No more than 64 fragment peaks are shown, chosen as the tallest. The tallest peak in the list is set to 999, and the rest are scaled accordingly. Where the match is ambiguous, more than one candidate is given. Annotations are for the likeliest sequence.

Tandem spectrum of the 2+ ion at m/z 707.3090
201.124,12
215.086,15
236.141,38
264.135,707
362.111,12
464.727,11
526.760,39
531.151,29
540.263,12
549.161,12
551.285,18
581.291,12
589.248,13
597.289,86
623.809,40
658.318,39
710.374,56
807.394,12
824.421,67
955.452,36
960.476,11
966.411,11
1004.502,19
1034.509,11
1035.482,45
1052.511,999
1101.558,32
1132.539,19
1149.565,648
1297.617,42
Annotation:
264.135,b3-H3PO4
362.111,b3
526.760,y9^2
540.263,y4
597.289,y5
623.809,y11^2
658.318,prec-H3PO4^2
710.374,y6
807.394,y7-NH3
824.421,y7
955.452,y8
1035.482,y9-NH3
1052.511,y9
1132.539,y10-NH3
1149.565,y10
Candidate sequences:
#1 S[Phospho]PPPMNLGMNNR[Label:13C(6)]	high
PTMs: phosphorylation on S1 and a heavy SILAC label on R12 | Bond coverage: 8 of 11 | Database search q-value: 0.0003 | Observed mass: 1412.603 Da | Order not fixed by the main ion series: M9-R12

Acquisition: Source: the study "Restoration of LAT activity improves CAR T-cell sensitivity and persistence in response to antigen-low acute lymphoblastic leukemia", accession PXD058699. Origin (species): Homo sapiens. Protease: trypsin. MS/MS acquired on Q Exactive HF-X. The software merged each recognised isotope cluster into one peak at charge 1.